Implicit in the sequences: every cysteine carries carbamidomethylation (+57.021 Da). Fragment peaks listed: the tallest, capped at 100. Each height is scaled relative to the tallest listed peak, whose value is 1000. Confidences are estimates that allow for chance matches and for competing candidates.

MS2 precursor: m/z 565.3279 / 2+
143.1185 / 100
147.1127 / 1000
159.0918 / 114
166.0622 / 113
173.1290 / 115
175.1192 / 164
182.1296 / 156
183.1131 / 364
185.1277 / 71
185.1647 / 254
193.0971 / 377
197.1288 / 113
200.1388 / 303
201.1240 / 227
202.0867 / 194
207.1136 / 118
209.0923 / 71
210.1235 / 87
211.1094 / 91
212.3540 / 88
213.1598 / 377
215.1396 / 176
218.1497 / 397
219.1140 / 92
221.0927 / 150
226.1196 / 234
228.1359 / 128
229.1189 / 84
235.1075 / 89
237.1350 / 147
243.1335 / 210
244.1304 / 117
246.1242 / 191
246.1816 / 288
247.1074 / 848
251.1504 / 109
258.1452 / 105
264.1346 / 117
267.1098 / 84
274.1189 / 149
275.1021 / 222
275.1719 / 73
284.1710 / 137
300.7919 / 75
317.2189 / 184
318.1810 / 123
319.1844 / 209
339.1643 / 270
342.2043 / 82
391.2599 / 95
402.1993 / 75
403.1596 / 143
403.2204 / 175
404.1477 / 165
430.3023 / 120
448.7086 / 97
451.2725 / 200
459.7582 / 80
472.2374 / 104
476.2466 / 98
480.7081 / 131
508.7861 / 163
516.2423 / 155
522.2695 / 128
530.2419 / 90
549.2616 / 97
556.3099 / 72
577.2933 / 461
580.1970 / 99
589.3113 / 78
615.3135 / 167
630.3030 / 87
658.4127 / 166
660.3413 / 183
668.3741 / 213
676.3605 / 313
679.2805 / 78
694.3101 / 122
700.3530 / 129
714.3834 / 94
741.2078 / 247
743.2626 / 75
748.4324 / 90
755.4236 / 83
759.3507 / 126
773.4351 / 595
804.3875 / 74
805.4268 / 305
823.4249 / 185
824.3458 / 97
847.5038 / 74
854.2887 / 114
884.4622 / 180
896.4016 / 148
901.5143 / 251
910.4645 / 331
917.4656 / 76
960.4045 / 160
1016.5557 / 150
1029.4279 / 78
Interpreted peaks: 147.1127: y1, 201.1240: a2, 211.1094: b2-18, 229.1189: b2, 246.1816: y2, 317.2189: y3, 342.2043: int LDL, 430.3023: y4, 451.2725: y8^2, 472.2374: b4, 508.7861: y9^2, 658.4127: y6, 700.3530: b6, 755.4236: y7-18, 773.4351: y7, 884.4622: b8, 1016.5557: y9
Peptide: LDKDLDLAVK
ID confidence: almost certain, 99%
Modifications: none | Formula: C50H88N12O17 | Error: +2.0 ppm | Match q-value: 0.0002 | From protein: Tetratricopeptide repeat protein 38 (Ttc38, D4ACL2) | Residues: 128-137 | Protein's organism: Rattus norvegicus | Neutral mass: 1128.641 Da | Stretches of unproven order: L5-D6
Likely co-fragmented peptide: GYSFVTTAER (2+, m/z 565.78): 175.1192: y1, 221.0927: b2, 476.2466: y4, 577.2933: y5, 676.3605: y6, 823.4249: y7, 910.4645: y8

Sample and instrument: Sample organism: Rattus norvegicus. Sample conditions: strain: Sprague-Dawley; material: liver; treatment: none (standard diet alone); dose: 0 mg/kg body weight; medium: standard diet; time: 12 weeks. For digestion, trypsin was used. Precursors were fragmented using HCD; instrument: Q Exactive.